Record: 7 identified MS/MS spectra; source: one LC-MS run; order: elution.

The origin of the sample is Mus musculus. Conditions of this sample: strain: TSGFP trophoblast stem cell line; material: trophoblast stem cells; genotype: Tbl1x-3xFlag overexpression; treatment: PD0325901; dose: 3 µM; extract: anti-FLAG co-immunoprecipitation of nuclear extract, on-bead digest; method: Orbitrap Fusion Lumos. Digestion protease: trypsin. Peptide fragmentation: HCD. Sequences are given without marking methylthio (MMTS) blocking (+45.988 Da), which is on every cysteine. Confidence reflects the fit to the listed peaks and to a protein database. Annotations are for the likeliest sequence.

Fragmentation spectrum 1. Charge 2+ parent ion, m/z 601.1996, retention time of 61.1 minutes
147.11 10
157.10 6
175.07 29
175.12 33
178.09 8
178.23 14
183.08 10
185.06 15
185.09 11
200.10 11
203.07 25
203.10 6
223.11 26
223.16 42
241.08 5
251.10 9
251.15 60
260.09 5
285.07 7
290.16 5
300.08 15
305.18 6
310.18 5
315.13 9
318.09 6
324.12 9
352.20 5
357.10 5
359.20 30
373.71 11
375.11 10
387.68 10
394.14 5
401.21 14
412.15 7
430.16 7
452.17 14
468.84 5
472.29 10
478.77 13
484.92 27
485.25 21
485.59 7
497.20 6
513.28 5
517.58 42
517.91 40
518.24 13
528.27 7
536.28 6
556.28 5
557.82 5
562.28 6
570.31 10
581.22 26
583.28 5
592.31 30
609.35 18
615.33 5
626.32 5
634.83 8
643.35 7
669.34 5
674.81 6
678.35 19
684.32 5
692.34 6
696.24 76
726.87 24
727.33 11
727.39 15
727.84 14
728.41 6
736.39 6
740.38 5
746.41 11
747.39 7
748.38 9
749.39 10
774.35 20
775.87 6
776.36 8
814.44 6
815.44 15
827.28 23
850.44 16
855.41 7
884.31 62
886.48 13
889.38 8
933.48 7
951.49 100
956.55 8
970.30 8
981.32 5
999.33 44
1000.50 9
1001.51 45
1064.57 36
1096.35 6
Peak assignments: {"175.12": "y1", "324.12": "y2", "452.17": "y3", "581.22": "y4", "696.24": "y5", "827.28": "y6", "884.31": "y7", "999.33": "y8", "203.07": "b2", "318.09": "b3", "375.11": "b4", "981.32": "y8-H2O", "185.06": "b2-H2O", "300.08": "b3-H2O", "357.10": "b4-H2O", "175.07": "a2", "260.09": "int. SDG"}
Potential peptides:
  DSDGMDEQCR, 99%
PTMs: only the fixed ones; Backbone bonds with an ion: 8 of 9; Protein match: Transcriptional regulator ATRX (Atrx, Q61687); Position in protein: 211-220

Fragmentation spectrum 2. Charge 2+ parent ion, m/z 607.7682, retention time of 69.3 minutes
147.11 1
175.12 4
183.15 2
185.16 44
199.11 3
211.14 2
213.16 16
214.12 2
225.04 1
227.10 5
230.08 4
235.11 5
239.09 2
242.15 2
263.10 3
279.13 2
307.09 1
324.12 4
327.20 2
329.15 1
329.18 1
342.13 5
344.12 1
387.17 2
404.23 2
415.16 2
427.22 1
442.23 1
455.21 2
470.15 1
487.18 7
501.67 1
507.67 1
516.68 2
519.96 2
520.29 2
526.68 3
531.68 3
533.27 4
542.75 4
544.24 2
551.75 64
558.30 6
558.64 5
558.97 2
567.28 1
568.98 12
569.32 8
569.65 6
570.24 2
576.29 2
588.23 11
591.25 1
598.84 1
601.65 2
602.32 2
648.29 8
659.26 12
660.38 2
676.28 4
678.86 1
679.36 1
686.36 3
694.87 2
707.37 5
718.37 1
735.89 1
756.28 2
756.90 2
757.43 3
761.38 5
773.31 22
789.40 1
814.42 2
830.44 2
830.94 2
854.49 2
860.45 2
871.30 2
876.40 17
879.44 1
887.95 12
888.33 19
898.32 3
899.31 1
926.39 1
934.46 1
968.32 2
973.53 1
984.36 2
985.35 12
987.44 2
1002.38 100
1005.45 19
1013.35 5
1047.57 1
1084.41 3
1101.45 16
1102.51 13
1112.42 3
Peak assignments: {"175.12": "y1", "324.12": "y2", "487.18": "y3", "588.23": "y4", "659.26": "y5", "773.31": "y6", "888.33": "y7", "1002.38": "y8", "1101.45": "y9", "213.16": "b2", "327.20": "b3", "442.23": "b4", "307.09": "y2-NH3", "470.15": "y3-NH3", "756.28": "y6-NH3", "871.30": "y7-NH3", "984.36": "y8-H2O", "985.35": "y8-NH3", "1084.41": "y9-NH3", "185.16": "a2", "214.12": "int. VN", "230.08": "int. ND", "329.15": "int. VND", "344.12": "int. NDN", "415.16": "int. NDNA"}
Potential peptides:
  IVNDNATYCR, 99%
PTMs: only the fixed ones; Backbone bonds with an ion: 9 of 9; Protein match: Nucleolar protein 56 (Nop56, Q9D6Z1); Position in protein: 203-212
Looks chimeric with: IPEDLDETAGR [z=2] - b2 211.14, y4 404.23, b4 455.21, y5 533.27, y6 648.29, y7 761.38, y8 876.40, y9 1005.45, y10 1102.51

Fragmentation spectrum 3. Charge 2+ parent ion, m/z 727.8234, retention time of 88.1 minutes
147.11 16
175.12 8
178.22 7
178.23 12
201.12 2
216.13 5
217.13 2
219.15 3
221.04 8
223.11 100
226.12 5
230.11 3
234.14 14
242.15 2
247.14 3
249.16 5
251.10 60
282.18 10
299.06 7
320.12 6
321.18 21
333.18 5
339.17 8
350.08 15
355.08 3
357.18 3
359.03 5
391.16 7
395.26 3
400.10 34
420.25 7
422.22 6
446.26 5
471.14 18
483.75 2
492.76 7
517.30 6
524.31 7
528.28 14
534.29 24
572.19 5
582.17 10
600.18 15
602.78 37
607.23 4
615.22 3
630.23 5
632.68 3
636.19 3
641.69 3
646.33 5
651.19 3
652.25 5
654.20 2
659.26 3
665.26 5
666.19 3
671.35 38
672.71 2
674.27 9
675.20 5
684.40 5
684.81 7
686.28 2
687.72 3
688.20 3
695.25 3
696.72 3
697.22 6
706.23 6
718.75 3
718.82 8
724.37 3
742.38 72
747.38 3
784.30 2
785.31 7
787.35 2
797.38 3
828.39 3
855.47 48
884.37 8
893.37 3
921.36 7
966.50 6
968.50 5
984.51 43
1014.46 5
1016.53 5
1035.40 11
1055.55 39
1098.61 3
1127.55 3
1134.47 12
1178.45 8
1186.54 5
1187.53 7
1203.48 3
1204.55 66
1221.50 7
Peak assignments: {"147.11": "y1", "234.14": "y2", "321.18": "y3", "420.25": "y4", "534.29": "y5", "671.35": "y6", "742.38": "y7", "855.47": "y8", "984.51": "y9", "492.76": "y9(2+)", "1055.55": "y10", "528.28": "y10(2+)", "1204.55": "y11", "602.78": "y11(2+)", "251.10": "b2", "400.10": "b3", "471.14": "b4", "600.18": "b5", "784.30": "b7", "921.36": "b8", "1035.40": "b9", "1134.47": "b10", "1221.50": "b11", "216.13": "y2-H2O", "724.37": "y7-H2O", "966.50": "y9-H2O", "483.75": "y9-H2O(2+)", "1186.54": "y11-H2O", "1187.53": "y11-NH3", "582.17": "b5-H2O", "695.25": "b6-H2O", "1203.48": "b11-H2O", "223.11": "a2", "572.19": "a5", "718.82": "prec-H2O(2+)", "221.04": "int. CA", "350.08": "int. CAE", "422.22": "int. AHNV"}
Potential peptides:
  SYCAEIAHNVSSK, 99%
PTMs: only the fixed ones; Backbone bonds with an ion: 11 of 12; Protein match: Large ribosomal subunit protein eL32 (Rpl32, P62911); Position in protein: 94-106

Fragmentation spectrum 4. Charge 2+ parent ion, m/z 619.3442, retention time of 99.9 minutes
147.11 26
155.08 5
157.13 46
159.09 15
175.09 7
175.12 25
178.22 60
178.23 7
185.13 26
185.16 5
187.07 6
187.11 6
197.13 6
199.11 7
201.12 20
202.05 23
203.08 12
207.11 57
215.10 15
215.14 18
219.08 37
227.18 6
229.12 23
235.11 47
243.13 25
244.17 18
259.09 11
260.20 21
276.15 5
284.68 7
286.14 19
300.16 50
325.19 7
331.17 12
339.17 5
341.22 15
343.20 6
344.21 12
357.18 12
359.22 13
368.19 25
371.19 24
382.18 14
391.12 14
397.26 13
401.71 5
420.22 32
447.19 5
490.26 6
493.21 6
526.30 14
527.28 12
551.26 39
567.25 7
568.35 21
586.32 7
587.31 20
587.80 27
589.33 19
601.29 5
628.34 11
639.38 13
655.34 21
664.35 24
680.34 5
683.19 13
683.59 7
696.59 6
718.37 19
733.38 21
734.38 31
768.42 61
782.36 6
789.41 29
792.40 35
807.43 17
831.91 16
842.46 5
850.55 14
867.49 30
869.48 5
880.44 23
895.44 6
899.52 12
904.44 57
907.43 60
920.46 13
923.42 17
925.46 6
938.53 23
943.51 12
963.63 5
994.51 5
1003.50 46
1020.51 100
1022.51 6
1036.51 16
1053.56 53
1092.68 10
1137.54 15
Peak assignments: {"147.11": "y1", "260.20": "y2", "397.26": "y3", "526.30": "y4", "655.34": "y5", "768.42": "y6", "867.49": "y7", "938.53": "y8", "1053.56": "y9", "527.28": "y9(2+)", "185.13": "b2", "300.16": "b3", "371.19": "b4", "157.13": "a2", "286.14": "int. DAV"}
Potential peptides:
  ALDAVLEEHLK, 99%
PTMs: none; Backbone bonds with an ion: 9 of 10; Protein match: HEAT repeat-containing protein 1 (Heatr1, G3X9B1); Position in protein: 439-449

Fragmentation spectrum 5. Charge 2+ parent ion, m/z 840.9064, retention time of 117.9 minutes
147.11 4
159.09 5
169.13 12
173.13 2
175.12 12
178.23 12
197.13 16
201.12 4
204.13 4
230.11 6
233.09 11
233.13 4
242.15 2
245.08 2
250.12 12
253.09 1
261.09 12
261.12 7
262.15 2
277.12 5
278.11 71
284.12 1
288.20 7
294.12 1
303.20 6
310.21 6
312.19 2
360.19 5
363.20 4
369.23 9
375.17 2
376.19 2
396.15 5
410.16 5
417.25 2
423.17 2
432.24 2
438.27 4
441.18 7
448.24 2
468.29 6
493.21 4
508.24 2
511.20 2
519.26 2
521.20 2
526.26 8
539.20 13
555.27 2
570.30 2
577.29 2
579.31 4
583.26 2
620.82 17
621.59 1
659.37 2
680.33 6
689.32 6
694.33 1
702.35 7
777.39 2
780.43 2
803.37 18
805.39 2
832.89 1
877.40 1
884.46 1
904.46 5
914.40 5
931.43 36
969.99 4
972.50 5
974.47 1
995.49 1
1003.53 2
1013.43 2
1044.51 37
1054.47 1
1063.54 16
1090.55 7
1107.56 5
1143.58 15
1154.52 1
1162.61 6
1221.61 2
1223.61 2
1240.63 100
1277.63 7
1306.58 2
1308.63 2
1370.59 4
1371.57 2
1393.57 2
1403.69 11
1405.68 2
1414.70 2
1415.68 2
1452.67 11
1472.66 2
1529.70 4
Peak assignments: {"175.12": "y1", "262.15": "y2", "363.20": "y3", "526.26": "y4", "689.32": "y5", "803.37": "y6", "931.43": "y7", "1044.51": "y8", "1143.58": "y9", "1240.63": "y10", "620.82": "y10(2+)", "1403.69": "y11", "702.35": "y11(2+)", "278.11": "b2", "441.18": "b3", "914.40": "y7-NH3", "1223.61": "y10-NH3", "261.09": "b2-NH3", "423.17": "b3-H2O", "521.20": "b4-NH3", "974.47": "b8-H2O", "250.12": "a2", "169.13": "int. PV-CO", "197.13": "int. PV", "233.13": "int. YP-CO", "242.15": "int. IQ", "261.12": "int. YP", "310.21": "int. PVI", "360.19": "int. YPV", "438.27": "int. PVIQ"}
Potential peptides:
  YNYPVIQNYYTSR, 99%
PTMs: none; Backbone bonds with an ion: 11 of 12; Protein match: Protein ELYS (Ahctf1, Q8CJF7); Position in protein: 694-706
Looks chimeric with: M(+15.99)LNHAPSVQIHDVPADLLTYDR [z=3] - b3 375.17, b5 583.26, y6 780.43, y9 1063.54, b10 1107.56, y10 1162.61, y11 1277.63, y12 1414.70

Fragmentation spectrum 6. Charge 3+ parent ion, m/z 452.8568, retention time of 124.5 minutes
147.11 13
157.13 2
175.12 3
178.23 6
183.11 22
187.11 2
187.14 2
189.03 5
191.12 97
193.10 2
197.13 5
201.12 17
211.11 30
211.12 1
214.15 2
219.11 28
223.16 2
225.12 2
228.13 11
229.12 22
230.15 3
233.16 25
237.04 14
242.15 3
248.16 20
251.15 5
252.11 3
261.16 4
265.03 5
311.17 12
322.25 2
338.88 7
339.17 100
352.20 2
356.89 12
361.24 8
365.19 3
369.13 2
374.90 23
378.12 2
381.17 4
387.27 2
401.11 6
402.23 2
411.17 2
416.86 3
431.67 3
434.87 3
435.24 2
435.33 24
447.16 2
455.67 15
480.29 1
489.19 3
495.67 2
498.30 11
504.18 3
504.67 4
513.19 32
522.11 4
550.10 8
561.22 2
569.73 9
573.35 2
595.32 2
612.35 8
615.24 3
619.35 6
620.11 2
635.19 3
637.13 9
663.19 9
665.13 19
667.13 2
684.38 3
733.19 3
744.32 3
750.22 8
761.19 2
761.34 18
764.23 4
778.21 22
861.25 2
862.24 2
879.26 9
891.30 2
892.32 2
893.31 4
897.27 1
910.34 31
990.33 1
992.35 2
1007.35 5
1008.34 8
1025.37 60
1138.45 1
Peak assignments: {"147.11": "y1", "248.16": "y2", "361.24": "y3", "498.30": "y4", "612.35": "y5", "761.34": "y6", "381.17": "y6(2+)", "910.34": "y7", "455.67": "y7(2+)", "1025.37": "y8", "513.19": "y8(2+)", "1138.45": "y9", "569.73": "y9(2+)", "219.11": "b2", "230.15": "y2-H2O", "480.29": "y4-H2O", "595.32": "y5-NH3", "744.32": "y6-NH3", "893.31": "y7-NH3", "447.16": "y7-NH3(2+)", "1007.35": "y8-H2O", "1008.34": "y8-NH3", "504.18": "y8-H2O(2+)", "504.67": "y8-NH3(2+)", "191.12": "a2", "201.12": "int. ID-CO", "223.16": "int. HI-CO", "229.12": "int. ID", "233.16": "int. FI-CO", "237.04": "int. DC-CO", "251.15": "int. HI", "252.11": "int. NH", "261.16": "int. FI", "265.03": "int. DC", "352.20": "int. HIT", "365.19": "int. NHI", "378.12": "int. IDC", "401.11": "int. CNH", "550.10": "int. CCNH"}
Potential peptides:
  AFIDCCNHITK, 99%
PTMs: only the fixed ones; Backbone bonds with an ion: 9 of 10; Protein match: Complement C3 (C3, P01027); Position in protein: 723-733

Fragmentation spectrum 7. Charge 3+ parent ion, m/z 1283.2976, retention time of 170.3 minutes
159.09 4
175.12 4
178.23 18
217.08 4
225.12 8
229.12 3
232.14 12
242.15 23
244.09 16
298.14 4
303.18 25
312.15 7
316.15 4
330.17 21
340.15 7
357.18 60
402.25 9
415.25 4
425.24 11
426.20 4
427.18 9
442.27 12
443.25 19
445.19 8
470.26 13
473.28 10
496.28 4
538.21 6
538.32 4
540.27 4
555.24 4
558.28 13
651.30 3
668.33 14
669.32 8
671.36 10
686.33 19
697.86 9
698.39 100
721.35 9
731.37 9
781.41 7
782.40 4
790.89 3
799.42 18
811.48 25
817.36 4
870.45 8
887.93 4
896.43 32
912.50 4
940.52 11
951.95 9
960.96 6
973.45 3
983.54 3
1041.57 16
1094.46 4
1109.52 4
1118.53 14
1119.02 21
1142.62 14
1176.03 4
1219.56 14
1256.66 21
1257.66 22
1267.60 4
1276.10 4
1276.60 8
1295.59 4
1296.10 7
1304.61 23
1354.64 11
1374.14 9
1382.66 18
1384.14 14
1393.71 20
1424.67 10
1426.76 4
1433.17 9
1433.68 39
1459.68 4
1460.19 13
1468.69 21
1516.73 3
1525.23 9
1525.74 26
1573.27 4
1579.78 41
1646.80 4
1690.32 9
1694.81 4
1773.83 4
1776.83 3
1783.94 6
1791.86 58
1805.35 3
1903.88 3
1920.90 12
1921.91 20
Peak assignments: {"175.12": "y1", "232.14": "y2", "303.18": "y3", "402.25": "y4", "473.28": "y5", "698.39": "y7", "811.48": "y8", "940.52": "y9", "1041.57": "y10", "1142.62": "y11", "1256.66": "y12", "1393.71": "y13", "1579.78": "y15", "1694.81": "y16", "1791.86": "y17", "896.43": "y17(2+)", "1920.90": "y18", "960.96": "y18(2+)", "1118.53": "y21(2+)", "1176.03": "y22(2+)", "1219.56": "y23(2+)", "1276.10": "y24(2+)", "1304.61": "y25(2+)", "1382.66": "y27(2+)", "1433.17": "y28(2+)", "1468.69": "y29(2+)", "1525.23": "y30(2+)", "242.15": "b2", "357.18": "b3", "470.26": "b4", "686.33": "b6", "799.42": "b7", "912.50": "b8", "983.54": "b9", "887.93": "y17-NH3(2+)", "1903.88": "y18-NH3", "951.95": "y18-H2O(2+)", "1109.52": "y21-H2O(2+)", "1267.60": "y24-NH3(2+)", "1295.59": "y25-H2O(2+)", "1296.10": "y25-NH3(2+)", "1374.14": "y27-NH3(2+)", "1424.67": "y28-NH3(2+)", "1459.68": "y29-H2O(2+)", "1460.19": "y29-NH3(2+)", "1516.73": "y30-NH3(2+)", "1573.27": "y31-NH3(2+)", "225.12": "b2-NH3", "340.15": "b3-NH3", "540.27": "b5-NH3", "668.33": "b6-H2O", "781.41": "b7-H2O", "782.40": "b7-NH3", "442.27": "a4", "217.08": "int. SE", "229.12": "int. DI", "244.09": "int. QD", "298.14": "int. DIS-H2O", "312.15": "int. ISE-H2O", "316.15": "int. DIS", "330.17": "int. ISE", "443.25": "int. ISEL", "445.19": "int. DISE", "1119.02": "y21(2+) 13C", "1257.66": "y12 13C", "1276.60": "y24(2+) 13C", "1525.74": "y30(2+) 13C", "1921.91": "y18 13C"}
Potential peptides:
  LQDISELLATGVGLSDSEVEPDGEHNTTELPQAVAGR, 99%
PTMs: none; Backbone bonds with an ion: 29 of 36; Protein match: Suppressor of SWI4 1 homolog (Ppan, Q91YU8); Position in protein: 224-260